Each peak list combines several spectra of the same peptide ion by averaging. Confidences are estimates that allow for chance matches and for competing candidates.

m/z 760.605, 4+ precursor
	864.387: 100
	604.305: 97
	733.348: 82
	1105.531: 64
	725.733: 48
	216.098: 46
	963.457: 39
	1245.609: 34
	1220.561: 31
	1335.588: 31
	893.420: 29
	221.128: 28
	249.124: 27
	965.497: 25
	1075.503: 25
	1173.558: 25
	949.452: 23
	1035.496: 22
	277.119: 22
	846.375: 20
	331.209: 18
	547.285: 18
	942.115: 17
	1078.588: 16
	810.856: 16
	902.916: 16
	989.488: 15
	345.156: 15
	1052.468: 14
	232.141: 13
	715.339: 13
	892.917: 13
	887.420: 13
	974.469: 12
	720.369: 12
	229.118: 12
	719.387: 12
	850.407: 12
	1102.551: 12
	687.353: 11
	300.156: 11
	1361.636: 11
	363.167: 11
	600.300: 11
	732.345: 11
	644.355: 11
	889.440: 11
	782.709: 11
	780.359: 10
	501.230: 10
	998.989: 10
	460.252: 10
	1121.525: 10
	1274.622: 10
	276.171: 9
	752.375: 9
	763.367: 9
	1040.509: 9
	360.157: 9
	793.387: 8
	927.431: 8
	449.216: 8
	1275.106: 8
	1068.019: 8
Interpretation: NTFETTPDHVLSAYKDN[Deamidated]AAVMEGSEVGR (prob. 0.99)
Mods: deamidation on N17 | Elemental formula: C129H199N35O48S | Calculated mass: 3038.3927 Da | Matched intensity: 64% | Bond coverage: 18 of 27 | From protein: Phosphoribosylformylglycinamidine synthase (purL, P15254) | Location: 243-270 | Protein's organism: Escherichia coli
Marked peaks:
  216.098 b2
  221.128 internal-TF-CO
  229.118 internal-EV
  232.141 y2
  249.124 internal-TF
  277.119 internal-FE
  300.156 internal-TTP
  331.209 y3
  345.156 b3-H2O
  360.157 internal-VME
  363.167 b3
  449.216 internal-PDHV
  460.252 y4
  547.285 y5
  604.305 y6
  715.339 y7-H2O
  732.345 y14(2+)
  733.348 y7
  780.359 b14-NH3(2+)
  782.709 y22(3+)
  846.375 y8-H2O
  864.387 y8
  892.917 y17(2+)
  942.115 y26(3+)
  949.452 y18(2+)
  963.457 y9
  998.989 y19(2+)
  1105.531 y11
  1173.558 y22(2+)
  1220.561 y12
  1335.588 y13

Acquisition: Sample: Escherichia coli. The technique used to fragment the peptides was HCD.